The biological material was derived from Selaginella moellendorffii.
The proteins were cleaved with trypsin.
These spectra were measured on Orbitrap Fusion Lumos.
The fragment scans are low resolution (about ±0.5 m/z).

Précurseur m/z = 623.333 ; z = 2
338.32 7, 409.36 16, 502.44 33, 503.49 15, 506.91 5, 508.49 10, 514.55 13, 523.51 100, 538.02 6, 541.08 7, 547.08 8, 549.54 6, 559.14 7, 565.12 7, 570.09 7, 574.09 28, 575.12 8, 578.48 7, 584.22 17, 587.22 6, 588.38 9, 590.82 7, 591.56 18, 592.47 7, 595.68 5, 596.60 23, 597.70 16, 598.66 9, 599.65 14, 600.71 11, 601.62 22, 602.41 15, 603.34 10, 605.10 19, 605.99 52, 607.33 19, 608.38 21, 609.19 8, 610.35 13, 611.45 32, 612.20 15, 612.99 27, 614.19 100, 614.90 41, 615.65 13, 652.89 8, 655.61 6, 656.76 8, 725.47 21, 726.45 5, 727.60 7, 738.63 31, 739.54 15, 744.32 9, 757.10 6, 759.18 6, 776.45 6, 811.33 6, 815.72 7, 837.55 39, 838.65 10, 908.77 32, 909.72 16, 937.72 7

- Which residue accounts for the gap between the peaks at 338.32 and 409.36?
  That is a gap of 71.04, so it matches alanine (A) (residue mass 71.04).

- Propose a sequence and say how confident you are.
  VTHAVFQTASGK - 0.99

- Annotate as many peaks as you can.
  591.56 = y6, 738.63 = y7, 837.55 = y8, 908.77 = y9, 523.51 = y10^2+, 574.09 = y11^2+, 338.32 = b3, 409.36 = b4, 508.49 = b5, 655.61 = b6, 937.72 = b9-H2O, 614.19 = parent-H2O^2+, 592.47 = y6 iso1, 739.54 = y7 iso1, 838.65 = y8 iso1, 909.72 = y9 iso1

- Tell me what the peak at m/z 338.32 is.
  That's b3 at m/z 338.32, in other words the first 3 residues (VTH), charge 1+.

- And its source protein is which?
  ER membrane protein complex subunit 1 (SELMODRAFT_84520, D8R415), residues 27 to 38 (other genes whose proteins hold it: 1).

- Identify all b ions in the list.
  b3, b4, b5 and b6.

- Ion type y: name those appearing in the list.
  y6, y7, y8, y9, y10 and y11.